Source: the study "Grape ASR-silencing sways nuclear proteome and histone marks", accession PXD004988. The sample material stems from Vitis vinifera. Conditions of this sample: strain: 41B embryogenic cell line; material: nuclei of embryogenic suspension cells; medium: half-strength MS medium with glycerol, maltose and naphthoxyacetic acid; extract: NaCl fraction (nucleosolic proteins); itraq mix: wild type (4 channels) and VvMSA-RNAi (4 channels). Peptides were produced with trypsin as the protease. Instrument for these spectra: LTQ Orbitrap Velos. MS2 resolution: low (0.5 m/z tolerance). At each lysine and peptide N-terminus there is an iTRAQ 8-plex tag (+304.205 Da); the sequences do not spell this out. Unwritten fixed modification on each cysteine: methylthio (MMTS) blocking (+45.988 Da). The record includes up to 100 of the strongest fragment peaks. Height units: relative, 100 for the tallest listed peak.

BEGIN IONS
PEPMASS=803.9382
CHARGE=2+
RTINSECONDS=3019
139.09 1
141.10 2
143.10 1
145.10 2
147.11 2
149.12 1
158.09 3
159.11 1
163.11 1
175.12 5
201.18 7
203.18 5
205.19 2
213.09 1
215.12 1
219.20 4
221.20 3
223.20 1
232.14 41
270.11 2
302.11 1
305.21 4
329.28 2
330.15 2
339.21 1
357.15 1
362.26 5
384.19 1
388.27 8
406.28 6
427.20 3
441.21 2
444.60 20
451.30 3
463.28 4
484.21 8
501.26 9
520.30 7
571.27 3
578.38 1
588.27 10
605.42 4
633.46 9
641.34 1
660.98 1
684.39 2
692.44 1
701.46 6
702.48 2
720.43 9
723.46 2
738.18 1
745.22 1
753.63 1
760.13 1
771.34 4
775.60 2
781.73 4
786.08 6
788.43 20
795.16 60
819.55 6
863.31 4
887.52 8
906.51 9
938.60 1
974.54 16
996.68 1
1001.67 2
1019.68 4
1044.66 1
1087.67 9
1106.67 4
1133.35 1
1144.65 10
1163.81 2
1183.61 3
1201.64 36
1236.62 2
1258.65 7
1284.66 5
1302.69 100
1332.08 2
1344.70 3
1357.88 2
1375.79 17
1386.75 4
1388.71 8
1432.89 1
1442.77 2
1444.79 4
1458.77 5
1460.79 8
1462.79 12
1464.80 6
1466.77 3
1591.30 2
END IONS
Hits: {"TGGLSVSLSGPDGR": "99%"}
Formula: C60[13C]7H115N20[15N]O24
Monoisotopic mass: 1605.8629 Da
Matched intensity: 56%
Bond coverage: 11 of 13
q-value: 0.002
Explained peaks: y1-NH3 (158.09) | y1 (175.12) | y2 (232.14) | b1 (406.28) | y4-NH3 (427.20) | y9^2+ (444.60) | b2 (463.28) | y5-NH3 (484.21) | y5 (501.26) | b3 (520.30) | y6-NH3 (571.27) | y6 (588.27) | a4 (605.42) | b4 (633.46) | y7-NH3 (684.39) | y7 (701.46) | b5 (720.43) | y8-NH3 (771.34) | y8 (788.43) | parent-H2O^2+ (795.16) | b6 (819.55) | y9 (887.52) | b7 (906.51) | y10 (974.54) | b8-H2O (1001.67) | b8 (1019.68) | y11 (1087.67) | b9 (1106.67) | y12 (1144.65) | y13-H2O (1183.61) | y13 (1201.64) | b12-H2O (1357.88) | b12 (1375.79)